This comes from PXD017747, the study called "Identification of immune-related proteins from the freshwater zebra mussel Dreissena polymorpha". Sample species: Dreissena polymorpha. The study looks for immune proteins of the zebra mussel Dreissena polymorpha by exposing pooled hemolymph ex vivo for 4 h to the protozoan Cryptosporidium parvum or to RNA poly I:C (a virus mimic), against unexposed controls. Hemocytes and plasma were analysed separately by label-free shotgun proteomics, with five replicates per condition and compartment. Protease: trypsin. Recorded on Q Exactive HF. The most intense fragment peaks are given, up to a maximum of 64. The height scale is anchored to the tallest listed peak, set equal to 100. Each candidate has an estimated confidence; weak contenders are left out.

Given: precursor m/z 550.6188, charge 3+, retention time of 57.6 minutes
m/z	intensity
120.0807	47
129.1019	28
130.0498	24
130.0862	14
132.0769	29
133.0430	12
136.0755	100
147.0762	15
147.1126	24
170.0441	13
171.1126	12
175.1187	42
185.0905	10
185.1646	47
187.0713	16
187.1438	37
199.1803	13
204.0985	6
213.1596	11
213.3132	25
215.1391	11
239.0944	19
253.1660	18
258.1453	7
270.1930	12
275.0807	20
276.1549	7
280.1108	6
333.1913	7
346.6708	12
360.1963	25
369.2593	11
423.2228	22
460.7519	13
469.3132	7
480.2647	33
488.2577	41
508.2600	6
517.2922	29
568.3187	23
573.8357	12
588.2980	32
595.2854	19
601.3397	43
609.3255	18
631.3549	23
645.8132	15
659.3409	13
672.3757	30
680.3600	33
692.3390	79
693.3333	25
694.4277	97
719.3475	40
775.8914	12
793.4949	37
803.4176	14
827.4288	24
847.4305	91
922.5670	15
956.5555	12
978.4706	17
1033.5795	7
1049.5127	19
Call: RVIFDTDMALQANR (secure, 98%)
Modified residues: none; Formula: C70H116N22O22S; Error: -0.6 ppm; Matched intensity: 25%; Bond coverage: 8 of 13; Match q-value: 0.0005; Protein: Uncharacterized protein (DPMN_001002, A0A9D4MJ36); Location: 232-245
Fragment annotation:
175.1187: y1
360.1963: y3
488.2577: y4
601.3397: y5
672.3757: y6
803.4176: y7
369.2593: b3
631.3549: b5
847.4305: b7
978.4706: b8
1049.5127: b9
120.0807: b2-NH3(2+)
Apparently also in the isolation window: NC(cam)FASVFEK, 2+, precursor 551.26. Ions: y1 147.1126, b2 275.0807, y2 276.1549, y3 423.2228, y5 609.3255, y6 680.3600, y7 827.4288